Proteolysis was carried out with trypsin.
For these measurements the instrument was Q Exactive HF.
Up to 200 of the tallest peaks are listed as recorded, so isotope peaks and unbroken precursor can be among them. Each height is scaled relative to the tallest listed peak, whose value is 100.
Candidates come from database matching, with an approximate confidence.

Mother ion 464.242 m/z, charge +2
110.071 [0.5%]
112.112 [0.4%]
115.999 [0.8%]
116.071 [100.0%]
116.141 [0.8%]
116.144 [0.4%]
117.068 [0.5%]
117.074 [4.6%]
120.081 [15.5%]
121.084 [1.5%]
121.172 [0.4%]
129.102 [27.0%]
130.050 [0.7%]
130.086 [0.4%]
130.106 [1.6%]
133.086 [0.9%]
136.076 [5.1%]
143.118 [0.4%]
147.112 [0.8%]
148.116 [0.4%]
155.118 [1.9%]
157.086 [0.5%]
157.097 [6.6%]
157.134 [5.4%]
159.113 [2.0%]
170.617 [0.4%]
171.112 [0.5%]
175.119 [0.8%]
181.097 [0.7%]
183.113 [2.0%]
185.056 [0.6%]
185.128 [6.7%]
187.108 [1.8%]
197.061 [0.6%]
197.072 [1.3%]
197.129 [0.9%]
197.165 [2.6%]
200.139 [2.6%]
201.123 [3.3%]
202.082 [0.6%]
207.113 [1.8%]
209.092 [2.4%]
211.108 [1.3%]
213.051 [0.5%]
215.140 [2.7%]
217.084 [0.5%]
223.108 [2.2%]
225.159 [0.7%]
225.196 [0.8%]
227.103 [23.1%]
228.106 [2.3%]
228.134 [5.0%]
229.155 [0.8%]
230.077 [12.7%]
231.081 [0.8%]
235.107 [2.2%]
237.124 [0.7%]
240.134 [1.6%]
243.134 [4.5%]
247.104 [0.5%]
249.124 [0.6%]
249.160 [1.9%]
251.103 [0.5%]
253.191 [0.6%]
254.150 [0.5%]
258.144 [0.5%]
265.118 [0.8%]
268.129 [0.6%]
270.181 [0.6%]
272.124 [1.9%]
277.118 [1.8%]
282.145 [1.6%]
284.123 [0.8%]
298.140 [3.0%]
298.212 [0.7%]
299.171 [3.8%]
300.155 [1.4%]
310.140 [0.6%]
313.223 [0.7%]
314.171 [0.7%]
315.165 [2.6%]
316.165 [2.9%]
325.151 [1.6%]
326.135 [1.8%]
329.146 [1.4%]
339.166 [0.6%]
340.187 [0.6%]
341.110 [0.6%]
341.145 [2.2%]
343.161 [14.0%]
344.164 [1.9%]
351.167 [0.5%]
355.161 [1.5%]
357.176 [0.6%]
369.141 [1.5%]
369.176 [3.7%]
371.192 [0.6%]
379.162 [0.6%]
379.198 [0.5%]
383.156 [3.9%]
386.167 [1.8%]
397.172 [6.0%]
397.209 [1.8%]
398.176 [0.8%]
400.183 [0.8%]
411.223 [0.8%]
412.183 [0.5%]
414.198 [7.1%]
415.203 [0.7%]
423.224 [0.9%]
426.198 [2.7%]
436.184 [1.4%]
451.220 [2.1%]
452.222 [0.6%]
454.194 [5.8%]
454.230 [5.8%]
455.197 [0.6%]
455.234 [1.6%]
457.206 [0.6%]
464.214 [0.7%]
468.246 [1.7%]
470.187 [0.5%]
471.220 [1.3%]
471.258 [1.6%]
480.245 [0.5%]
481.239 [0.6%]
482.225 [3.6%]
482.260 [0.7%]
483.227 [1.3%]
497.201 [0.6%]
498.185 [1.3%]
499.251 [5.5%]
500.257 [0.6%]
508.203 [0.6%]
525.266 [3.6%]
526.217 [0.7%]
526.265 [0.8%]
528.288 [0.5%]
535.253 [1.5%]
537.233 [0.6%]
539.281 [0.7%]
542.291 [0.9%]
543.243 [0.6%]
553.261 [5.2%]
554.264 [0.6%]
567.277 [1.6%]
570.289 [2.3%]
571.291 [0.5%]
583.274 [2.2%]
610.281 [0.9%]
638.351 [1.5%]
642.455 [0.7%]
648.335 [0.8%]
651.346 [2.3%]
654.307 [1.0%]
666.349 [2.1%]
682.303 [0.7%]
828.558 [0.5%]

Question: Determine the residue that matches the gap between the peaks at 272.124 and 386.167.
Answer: Subtraction gives 114.043, which matches the residue mass of asparagine (N) (114.043).

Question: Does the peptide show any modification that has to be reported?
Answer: Nope.

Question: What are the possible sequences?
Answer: GVDNLALEP, 98%

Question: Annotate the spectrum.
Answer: {"116.071": "y1", "129.102": "a2", "130.106": "a2 isotope", "157.097": "b2", "157.134": "internal LA-CO", "185.128": "internal LA", "200.139": "internal NL-CO", "202.082": "internal DN-CO", "215.140": "internal LE-CO", "227.103": "y2-H2O", "228.106": "y2-H2O isotope", "228.134": "internal NL", "230.077": "internal DN", "231.081": "internal DN isotope", "243.134": "internal LE", "272.124": "b3", "298.212": "internal LAL", "299.171": "internal NLA", "314.171": "internal ALE", "329.146": "internal VDN", "340.187": "y3-H2O", "343.161": "internal DNL", "344.164": "internal DNL isotope", "369.141": "b4-NH3", "386.167": "b4", "411.223": "y4-H2O", "414.198": "internal DNLA", "415.203": "internal DNLA isotope", "471.258": "a5", "481.239": "b5-H2O", "482.225": "b5-NH3", "483.227": "b5-NH3 isotope", "499.251": "b5", "500.257": "b5 isotope", "542.291": "a6", "553.261": "b6-NH3", "554.264": "b6-NH3 isotope", "570.289": "b6", "571.291": "b6 isotope", "638.351": "y6-H2O", "666.349": "b7-NH3"}

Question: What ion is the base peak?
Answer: You are looking at y1 at m/z 116.071, which corresponds to the last residue (P), charge 1+.